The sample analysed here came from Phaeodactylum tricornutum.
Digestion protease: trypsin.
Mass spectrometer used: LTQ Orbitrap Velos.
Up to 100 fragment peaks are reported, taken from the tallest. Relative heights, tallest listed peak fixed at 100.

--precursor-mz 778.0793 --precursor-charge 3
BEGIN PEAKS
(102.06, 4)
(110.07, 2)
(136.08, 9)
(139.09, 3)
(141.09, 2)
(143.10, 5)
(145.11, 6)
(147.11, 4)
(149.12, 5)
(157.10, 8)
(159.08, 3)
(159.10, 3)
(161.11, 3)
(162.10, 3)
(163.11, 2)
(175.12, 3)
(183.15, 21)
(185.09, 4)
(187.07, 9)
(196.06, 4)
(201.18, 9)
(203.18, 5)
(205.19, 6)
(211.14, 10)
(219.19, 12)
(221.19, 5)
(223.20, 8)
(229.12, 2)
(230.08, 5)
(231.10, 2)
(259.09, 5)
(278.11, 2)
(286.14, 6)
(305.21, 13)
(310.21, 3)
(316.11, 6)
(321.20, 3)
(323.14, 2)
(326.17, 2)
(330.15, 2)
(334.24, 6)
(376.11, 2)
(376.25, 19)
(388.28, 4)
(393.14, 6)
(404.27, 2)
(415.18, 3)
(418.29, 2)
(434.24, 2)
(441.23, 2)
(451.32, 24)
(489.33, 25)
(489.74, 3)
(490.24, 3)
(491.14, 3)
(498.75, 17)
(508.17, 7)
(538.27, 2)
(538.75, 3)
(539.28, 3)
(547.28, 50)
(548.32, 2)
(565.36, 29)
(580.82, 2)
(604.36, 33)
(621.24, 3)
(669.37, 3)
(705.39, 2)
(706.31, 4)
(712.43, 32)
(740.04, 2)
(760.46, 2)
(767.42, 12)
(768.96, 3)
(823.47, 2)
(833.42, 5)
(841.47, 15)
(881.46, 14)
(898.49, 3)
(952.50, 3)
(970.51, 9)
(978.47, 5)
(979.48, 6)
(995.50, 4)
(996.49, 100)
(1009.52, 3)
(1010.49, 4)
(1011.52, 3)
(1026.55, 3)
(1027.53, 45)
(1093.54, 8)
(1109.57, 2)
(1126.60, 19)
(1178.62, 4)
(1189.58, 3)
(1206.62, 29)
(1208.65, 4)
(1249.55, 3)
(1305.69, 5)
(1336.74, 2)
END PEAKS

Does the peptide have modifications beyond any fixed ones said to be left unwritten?
Yes, it carries an iTRAQ 8-plex tag on the N-terminus and an iTRAQ 8-plex tag on K15.

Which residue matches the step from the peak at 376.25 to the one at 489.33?
The separation is 113.08, consistent with leucine or isoleucine (L/I) at residue mass 113.08.

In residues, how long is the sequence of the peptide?
A total of 15 residues.

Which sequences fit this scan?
{"(itraq8)-AIDYNDPIVGEEFNK(itraq8)": "99%"}

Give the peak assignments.
- Imm-E, 102.06
- Imm-Y, 136.08
- internal-VG, 157.10
- internal-GE-CO, 159.08
- internal-PI-CO, 183.15
- internal-GE, 187.07
- internal-PI, 211.14
- internal-ID, 229.12
- internal-ND, 230.08
- internal-EE-CO, 231.10
- internal-EE, 259.09
- internal-YN, 278.11
- internal-VGE, 286.14
- cleaved tag, 305.21
- internal-PIV, 310.21
- internal-GEE, 316.11
- internal-DPI, 326.17
- b1, 376.25
- internal-DYN, 393.14
- internal-VGEE, 415.18
- y1, 451.32
- b2, 489.33
- internal-DYND, 508.17
- y2, 565.36
- b3, 604.36
- y3, 712.43
- b4, 767.42
- y4-H2O, 823.47
- y4, 841.47
- b5, 881.46
- y5-H2O, 952.50
- y5, 970.51
- b6-H2O, 978.47
- b6-NH3, 979.48
- b6, 996.49
- y6-H2O, 1009.52
- y6-NH3, 1010.49
- y6, 1027.53
- b7, 1093.54
- y7-NH3, 1109.57
- y7, 1126.60
- a8, 1178.62
- b8, 1206.62
- b9, 1305.69
- y9, 1336.74

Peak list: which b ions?
b1, b2, b3, b4, b5, b6, b7, b8 and b9.

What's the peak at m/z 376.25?
Ion b1 is the peak at m/z 376.25: the first residue (A), charge 1+.

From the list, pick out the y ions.
y1, y2, y3, y4, y5, y6, y7 and y9.